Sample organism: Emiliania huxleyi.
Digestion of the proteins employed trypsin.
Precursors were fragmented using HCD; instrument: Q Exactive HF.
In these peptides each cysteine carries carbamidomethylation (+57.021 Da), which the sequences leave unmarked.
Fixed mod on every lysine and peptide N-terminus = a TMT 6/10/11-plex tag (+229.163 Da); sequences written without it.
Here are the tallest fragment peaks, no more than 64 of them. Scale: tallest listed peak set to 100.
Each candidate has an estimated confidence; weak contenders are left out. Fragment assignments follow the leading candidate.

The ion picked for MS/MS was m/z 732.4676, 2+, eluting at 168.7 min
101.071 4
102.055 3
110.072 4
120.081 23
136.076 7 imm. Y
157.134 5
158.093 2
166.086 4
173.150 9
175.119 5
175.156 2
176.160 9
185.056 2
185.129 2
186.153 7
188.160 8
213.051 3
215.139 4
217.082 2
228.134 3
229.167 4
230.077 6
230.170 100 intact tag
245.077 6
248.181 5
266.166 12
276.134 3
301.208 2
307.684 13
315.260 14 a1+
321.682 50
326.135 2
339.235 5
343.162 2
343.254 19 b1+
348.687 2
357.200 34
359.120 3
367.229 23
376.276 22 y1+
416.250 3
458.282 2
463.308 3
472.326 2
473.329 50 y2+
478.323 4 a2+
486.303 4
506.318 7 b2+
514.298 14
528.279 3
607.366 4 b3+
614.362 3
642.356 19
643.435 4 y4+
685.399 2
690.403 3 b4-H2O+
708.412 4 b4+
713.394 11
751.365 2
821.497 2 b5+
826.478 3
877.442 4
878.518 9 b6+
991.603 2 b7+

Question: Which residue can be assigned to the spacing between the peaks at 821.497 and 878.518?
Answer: Here the gap is 57.021, a match for glycine (G) with its residue mass of 57.021.

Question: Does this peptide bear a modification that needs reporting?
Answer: Negative.

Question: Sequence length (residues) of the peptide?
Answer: The peptide has 9 residues.

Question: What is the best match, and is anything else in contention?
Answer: LYTTIGIPK, probability 99%

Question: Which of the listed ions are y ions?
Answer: y1, y2 and y4.